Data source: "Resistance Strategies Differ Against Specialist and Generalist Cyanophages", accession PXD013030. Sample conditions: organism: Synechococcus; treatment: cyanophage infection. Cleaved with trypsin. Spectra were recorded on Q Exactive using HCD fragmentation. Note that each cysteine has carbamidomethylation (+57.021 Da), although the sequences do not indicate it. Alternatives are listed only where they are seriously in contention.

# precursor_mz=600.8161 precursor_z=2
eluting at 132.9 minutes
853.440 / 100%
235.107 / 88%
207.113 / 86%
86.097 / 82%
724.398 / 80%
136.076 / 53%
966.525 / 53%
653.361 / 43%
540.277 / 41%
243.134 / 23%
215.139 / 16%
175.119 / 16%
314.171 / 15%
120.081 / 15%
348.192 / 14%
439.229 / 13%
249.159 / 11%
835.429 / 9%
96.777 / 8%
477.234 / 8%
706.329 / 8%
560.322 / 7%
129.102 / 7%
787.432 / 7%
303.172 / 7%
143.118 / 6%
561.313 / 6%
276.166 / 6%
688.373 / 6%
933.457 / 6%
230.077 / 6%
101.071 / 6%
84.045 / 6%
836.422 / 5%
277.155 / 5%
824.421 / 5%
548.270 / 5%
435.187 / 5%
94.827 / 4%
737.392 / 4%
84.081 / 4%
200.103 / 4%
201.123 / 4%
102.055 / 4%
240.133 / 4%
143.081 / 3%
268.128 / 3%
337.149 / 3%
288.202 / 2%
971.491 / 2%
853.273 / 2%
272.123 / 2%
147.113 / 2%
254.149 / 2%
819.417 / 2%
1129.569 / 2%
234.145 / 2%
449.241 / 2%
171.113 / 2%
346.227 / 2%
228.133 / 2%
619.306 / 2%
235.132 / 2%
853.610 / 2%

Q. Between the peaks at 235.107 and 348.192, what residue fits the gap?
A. A residue mass of 113.084, that of leucine or isoleucine (L/I), matches the observed gap of 113.085.

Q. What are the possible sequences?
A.
1. AYIEALTYTR [0.99]

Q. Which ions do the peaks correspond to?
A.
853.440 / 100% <y7>
235.107 / 88% <b2>
207.113 / 86% <a2>
86.097 / 82% <imm L/I>
724.398 / 80% <y6>
136.076 / 53% <imm Y>
966.525 / 53% <y8>
653.361 / 43% <y5>
540.277 / 41% <y4>
243.134 / 23% <internal-IE>
215.139 / 16% <internal-LT>
175.119 / 16% <y1>
314.171 / 15% <internal-IEA>
120.081 / 15% <?>
348.192 / 14% <b3>
439.229 / 13% <y3>
249.159 / 11% <internal-YI-28>
835.429 / 9% <y7-18>
96.777 / 8% <?>
477.234 / 8% <b4>
706.329 / 8% <?>
560.322 / 7% <?>
129.102 / 7% <?>
787.432 / 7% <?>
303.172 / 7% <?>
143.118 / 6% <?>
561.313 / 6% <?>
276.166 / 6% <y2>
688.373 / 6% <?>
933.457 / 6% <?>
230.077 / 6% <?>
101.071 / 6% <?>
84.045 / 6% <imm E-18>
836.422 / 5% <?>
277.155 / 5% <internal-YI>
824.421 / 5% <?>
548.270 / 5% <b5>
435.187 / 5% <?>
94.827 / 4% <?>
737.392 / 4% <?>
84.081 / 4% <?>
200.103 / 4% <?>
201.123 / 4% <?>
102.055 / 4% <imm E>
240.133 / 4% <?>
143.081 / 3% <?>
268.128 / 3% <?>
337.149 / 3% <?>
288.202 / 2% <?>
971.491 / 2% <?>
853.273 / 2% <?>
272.123 / 2% <?>
147.113 / 2% <?>
254.149 / 2% <?>
819.417 / 2% <?>
1129.569 / 2% <?>
234.145 / 2% <?>
449.241 / 2% <a4>
171.113 / 2% <?>
346.227 / 2% <?>
228.133 / 2% <?>
619.306 / 2% <?>
235.132 / 2% <?>
853.610 / 2% <?>

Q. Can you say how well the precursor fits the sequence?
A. Compared with the calculated m/z (600.8166), the error amounts to -0.8 ppm.